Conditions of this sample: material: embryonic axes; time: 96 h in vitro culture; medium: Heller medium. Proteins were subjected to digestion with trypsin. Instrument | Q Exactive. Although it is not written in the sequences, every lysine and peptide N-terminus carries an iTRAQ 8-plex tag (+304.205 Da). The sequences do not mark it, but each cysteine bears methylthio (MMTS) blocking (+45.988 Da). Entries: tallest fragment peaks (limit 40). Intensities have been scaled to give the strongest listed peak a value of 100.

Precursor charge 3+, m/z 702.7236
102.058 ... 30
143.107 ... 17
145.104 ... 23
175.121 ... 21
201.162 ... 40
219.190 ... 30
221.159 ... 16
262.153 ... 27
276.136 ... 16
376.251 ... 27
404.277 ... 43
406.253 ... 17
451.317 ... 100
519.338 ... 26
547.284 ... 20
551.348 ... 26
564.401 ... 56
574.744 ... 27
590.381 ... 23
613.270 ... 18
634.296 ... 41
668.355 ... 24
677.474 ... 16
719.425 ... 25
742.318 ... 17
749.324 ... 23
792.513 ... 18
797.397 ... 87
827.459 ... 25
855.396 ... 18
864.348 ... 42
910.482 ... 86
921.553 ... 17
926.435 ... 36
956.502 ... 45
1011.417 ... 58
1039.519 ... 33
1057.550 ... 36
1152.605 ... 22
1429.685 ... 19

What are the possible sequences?
1. AYEELFQEDLIK (confidence 99%)

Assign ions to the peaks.
y1 at 451.32, y2 at 564.40, y4 at 792.51, y5 at 921.55, b1 at 376.25, b3 at 668.36, b4 at 797.40, b5 at 910.48, b6 at 1057.55, b9 at 1429.69
Likely also present: VFFEEHFDDGWESR/3 at m/z 701.99, with b2 at 551.35, y5 at 634.30, y6 at 749.32, b4 at 827.46, y7 at 864.35, b5 at 956.50, y8 at 1011.42